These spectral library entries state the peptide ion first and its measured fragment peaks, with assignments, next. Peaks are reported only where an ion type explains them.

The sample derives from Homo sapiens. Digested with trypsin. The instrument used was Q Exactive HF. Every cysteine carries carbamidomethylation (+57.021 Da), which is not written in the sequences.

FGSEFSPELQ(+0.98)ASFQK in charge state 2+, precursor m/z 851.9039
<pre>
- 120.081,785 = immonium F
- 129.102,245 = y1-H2O
- 145.060,62 = int. GS
- 147.113,209 = y1
- 177.101,87 = a2
- 185.092,53 = int. SP
- 205.097,281 = b2
- 217.081,193 = int. SE
- 227.101,139 = int. PE
- 235.108,86 = int. FS
- 243.134,59 = int. EL
- 249.124,261 = int. EF-CO
- 258.144,74 = y2-NH3
- 277.119,94 = int. EF
- 292.128,189 = b3
- 340.186,81 = int. PEL
- 364.152,105 = int. SEF
- 393.178,116 = a4
- 403.159,193 = b4-H2O
- 421.172,141 = b4
- 422.240,89 = y3
- 509.271,166 = y4
- 524.775,86 = y9++
- 580.310,184 = y5
- 637.259,55 = b6-H2O
- 709.356,134 = y6
- 822.440,151 = y7
- 951.478,63 = y8
- 1048.537,999 = y9
- 1135.568,536 = y10
- 1282.632,279 = y11
</pre>
Match confidence: probable, 95%